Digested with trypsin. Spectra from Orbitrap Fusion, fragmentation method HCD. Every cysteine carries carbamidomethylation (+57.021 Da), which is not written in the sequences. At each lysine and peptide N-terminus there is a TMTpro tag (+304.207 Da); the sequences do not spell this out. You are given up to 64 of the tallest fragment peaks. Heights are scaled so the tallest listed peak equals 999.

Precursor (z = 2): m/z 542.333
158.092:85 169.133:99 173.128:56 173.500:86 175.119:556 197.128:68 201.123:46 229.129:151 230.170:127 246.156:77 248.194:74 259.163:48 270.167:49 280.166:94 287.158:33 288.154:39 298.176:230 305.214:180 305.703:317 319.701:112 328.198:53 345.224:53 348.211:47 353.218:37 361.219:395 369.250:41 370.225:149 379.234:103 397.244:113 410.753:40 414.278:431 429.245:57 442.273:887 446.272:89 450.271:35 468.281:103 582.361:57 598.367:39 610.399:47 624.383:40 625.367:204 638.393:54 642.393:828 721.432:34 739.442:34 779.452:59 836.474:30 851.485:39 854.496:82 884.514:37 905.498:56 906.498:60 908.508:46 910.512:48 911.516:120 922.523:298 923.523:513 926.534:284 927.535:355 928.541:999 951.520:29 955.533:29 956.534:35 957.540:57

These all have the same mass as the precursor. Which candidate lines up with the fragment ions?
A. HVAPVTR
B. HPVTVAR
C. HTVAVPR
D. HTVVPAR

B (HPVTVAR).

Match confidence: 98%
Assigned peaks:
ion	m/z
b1	442.273
y6	642.393
y1	175.119
a1	414.278
b4-H2O^2+	361.219
internal-PVT	298.176
y6-NH3	625.367
intact tag	305.214
y2-NH3	229.129
b4^2+	370.225
internal-PVTV	397.244
internal-PVTVA	468.281
internal-PV-CO	169.133
internal-PVT-H2O	280.166
y4	446.272
y1-NH3	158.092
y2	246.156
internal-PV	197.128
y4-NH3	429.245
internal-VT-CO	173.128
b3	638.393
y3	345.224
y3-NH3	328.198
a3	610.399
internal-VT	201.123
b5-H2O^2+	410.753
y6-H2O	624.383
b4	739.442
b4-H2O	721.432